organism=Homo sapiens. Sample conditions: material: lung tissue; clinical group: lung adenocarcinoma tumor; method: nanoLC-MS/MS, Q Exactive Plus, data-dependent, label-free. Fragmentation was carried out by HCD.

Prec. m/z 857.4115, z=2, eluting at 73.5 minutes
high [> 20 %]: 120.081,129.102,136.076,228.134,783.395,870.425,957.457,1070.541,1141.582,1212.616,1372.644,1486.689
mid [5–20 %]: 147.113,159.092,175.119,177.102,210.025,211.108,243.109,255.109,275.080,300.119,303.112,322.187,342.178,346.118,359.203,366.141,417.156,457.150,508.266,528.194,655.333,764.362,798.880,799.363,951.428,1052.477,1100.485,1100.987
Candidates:
- VQNC(+57.02)AALSSGAFWFR - very strong, 99%
Calculated monoisotopic mass: 1712.8093 Da
Protein's organism: Homo sapiens
Order taken from the database: V1-Q2, G10-A11
What each peak is:
  957.457 y8
  1141.582 y10
  1070.541 y9
  1486.689 y13
  1212.616 y11
  870.425 y7
  228.134 b2
  120.081 immonium F
  1372.644 y12
  783.395 y6
  275.080 internal-NC(+57.02)
  322.187 y2
  175.119 y1
  346.118 internal-NC(+57.02)A
  211.108 b2-17
  508.266 y3
  799.363 y14-17^2+
  417.156 internal-NC(+57.02)AA
  655.333 y4
  342.178 b3
  303.112 internal-C(+57.02)AA
  159.092 immonium W
  243.109 internal-QN